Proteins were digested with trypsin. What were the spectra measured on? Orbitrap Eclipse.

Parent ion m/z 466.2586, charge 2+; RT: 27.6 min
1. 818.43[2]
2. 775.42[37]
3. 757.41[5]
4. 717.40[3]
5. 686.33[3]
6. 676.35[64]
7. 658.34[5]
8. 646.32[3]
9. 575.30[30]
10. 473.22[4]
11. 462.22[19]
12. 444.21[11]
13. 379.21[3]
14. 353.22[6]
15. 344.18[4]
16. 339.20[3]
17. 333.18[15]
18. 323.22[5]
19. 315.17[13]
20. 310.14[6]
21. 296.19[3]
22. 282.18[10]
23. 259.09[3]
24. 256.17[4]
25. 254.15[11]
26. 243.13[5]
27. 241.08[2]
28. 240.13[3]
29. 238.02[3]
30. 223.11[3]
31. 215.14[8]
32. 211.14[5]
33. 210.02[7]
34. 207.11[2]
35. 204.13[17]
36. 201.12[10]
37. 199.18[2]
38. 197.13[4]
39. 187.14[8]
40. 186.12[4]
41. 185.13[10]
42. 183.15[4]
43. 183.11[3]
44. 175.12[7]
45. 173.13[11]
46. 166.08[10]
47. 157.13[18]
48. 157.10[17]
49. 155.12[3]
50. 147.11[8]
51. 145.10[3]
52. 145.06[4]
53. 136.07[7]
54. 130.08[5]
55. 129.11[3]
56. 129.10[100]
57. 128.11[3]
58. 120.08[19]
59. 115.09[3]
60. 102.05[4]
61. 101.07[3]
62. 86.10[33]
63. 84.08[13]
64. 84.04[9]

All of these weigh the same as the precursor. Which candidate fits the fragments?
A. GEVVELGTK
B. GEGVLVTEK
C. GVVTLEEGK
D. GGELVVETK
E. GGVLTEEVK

Best fit: C

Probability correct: 99%
Annotation:
y1: 147.11
y2: 204.13
y3: 333.18
y4: 462.22
y5: 575.30
y6: 676.35
y7: 775.42
b2: 157.10
b3: 256.17
y1-NH3: 130.08
y2-H2O: 186.12
y3-H2O: 315.17
y4-H2O: 444.21
y6-H2O: 658.34
y7-H2O: 757.41
y7-H2O²⁺: 379.21
b4-H2O: 339.20
a2: 129.10
int(VT-CO): 173.13
int(VT-H2O): 183.11
int(TL-CO): 187.14
int(TL-H2O): 197.13
int(VT): 201.12
int(TL): 215.14
int(EE-H2O): 241.08
int(LE): 243.13
int(EE): 259.09
int(TLE): 344.18
int(TLEE): 473.22
imm. E-H2O: 84.04
imm. K-NH3: 84.08
imm. L/I: 86.10
imm. E: 102.05